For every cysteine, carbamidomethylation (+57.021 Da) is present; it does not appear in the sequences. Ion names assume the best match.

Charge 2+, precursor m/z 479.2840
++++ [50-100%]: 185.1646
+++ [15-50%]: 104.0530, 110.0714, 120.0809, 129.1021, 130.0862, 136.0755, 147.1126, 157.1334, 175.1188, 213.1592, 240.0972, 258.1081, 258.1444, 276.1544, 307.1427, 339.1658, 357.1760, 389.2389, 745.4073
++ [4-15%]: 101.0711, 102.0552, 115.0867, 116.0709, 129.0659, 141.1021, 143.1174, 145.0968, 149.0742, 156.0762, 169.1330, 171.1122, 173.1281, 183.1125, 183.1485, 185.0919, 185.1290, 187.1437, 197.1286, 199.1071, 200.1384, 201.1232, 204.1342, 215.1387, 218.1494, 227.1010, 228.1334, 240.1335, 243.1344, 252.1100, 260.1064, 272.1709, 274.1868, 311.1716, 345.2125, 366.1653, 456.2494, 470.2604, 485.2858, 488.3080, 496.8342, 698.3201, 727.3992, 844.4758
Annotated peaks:
  147.1126 y1
  276.1544 y2
  389.2389 y3
  488.3080 y4
  745.4073 y6
  844.4758 y7
  213.1592 b2
  470.2604 b4
  129.1021 y1-H2O
  130.0862 y1-NH3
  258.1444 y2-H2O
  727.3992 y6-H2O
  185.1646 a2
  339.1658 int. VEQ-H2O
  357.1760 int. VEQ
  101.0711 imm Q
  102.0552 imm E
First choice: LVEQVIEK
P(correct): 99%
Competing matches: none in contention
Modified residues: none
Elemental formula: C43H76N10O14
Intensity explained: 46%
Bond coverage: 6 of 7
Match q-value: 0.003
Peptide ends: one end was not made by the enzyme

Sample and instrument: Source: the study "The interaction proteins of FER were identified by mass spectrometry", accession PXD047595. Organism: Arabidopsis thaliana. Protease: trypsin. Acquisition details: instrument Q Exactive Plus, fragmentation HCD.